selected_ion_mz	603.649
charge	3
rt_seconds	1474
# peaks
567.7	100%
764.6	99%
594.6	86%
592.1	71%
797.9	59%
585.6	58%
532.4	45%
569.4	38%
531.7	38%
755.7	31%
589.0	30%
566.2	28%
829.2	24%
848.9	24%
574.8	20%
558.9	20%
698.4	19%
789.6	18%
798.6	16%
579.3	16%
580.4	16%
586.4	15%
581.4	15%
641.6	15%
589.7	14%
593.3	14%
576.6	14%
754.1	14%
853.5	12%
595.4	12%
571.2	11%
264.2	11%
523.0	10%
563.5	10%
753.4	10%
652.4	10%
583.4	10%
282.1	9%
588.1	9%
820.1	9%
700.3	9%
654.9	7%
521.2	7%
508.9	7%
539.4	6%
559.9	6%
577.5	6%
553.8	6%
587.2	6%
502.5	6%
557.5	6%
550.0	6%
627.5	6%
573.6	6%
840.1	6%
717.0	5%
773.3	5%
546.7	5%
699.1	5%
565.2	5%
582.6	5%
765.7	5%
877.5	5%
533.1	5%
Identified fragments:
282.1,y2
539.4,y4
652.4,y5
641.6,y10²⁺
698.4,y11²⁺
797.9,y13²⁺
532.4,y13³⁺
848.9,y14²⁺
566.2,y14³⁺
579.3,b10²⁺
700.3,b12²⁺
764.6,b13²⁺
829.2,b14²⁺
264.2,y2-H2O
820.1,b14-H2O²⁺
789.6,y6 or y13-NH3²⁺
Leading candidate: LTAQNHQNLHIQEEK[Label:13C(6)]
Match confidence: near certain, 99%
Elemental formula: C70[13C]6H123N25O26; Taxon: Mus musculus; Order not fixed by the main ion series: A3-Q4, H6-H10

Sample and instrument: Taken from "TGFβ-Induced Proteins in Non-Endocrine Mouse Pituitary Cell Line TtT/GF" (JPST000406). Taxon: Mus musculus. The enzyme used for digestion was trypsin. Analysis was carried out on LTQ Orbitrap. Fragment masses are of low resolution, good to about 0.5 m/z.